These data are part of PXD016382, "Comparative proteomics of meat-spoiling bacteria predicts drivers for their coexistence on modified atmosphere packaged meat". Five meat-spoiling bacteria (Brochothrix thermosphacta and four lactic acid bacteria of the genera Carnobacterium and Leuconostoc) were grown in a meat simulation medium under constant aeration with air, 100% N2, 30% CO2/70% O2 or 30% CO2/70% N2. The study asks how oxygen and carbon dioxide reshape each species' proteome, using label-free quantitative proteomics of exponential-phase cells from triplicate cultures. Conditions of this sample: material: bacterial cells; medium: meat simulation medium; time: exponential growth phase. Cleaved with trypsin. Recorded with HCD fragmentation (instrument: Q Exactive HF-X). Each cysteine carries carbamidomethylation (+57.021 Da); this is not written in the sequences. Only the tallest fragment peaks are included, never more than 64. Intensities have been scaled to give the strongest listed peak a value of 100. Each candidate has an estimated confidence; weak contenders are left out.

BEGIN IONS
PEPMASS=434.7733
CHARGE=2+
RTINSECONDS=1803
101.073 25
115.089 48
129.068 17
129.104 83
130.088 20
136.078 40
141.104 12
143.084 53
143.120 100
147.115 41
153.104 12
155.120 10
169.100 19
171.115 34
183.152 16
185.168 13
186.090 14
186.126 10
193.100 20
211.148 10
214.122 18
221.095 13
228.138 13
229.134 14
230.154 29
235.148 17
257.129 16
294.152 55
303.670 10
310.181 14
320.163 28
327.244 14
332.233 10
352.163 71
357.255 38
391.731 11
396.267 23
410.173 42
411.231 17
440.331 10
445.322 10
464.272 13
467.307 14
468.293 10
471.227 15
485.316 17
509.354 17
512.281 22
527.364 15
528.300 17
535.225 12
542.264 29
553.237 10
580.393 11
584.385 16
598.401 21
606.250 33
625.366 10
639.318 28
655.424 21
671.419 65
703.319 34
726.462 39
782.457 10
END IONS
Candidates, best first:
1. AAAAVQPIK	secure
Calculated monoisotopic mass: 867.5178 Da
Error: +16.4 ppm
Intensity explained: 29%
Bond coverage: 6 of 8
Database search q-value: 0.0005
Specificity: one end was not made by the enzyme
Peak identities:
* 147.115 = y1+
* 357.255 = y3+
* 485.316 = y4+
* 584.385 = y5+
* 655.424 = y6+
* 726.462 = y7+
* 143.084 = b2+
* 214.122 = b3+
* 129.104 = y1-H2O+
* 130.088 = y1-NH3+
* 467.307 = y4-H2O+
* 468.293 = y4-NH3+
* 115.089 = a2+
* 186.126 = a3+
* 101.073 = immonium Q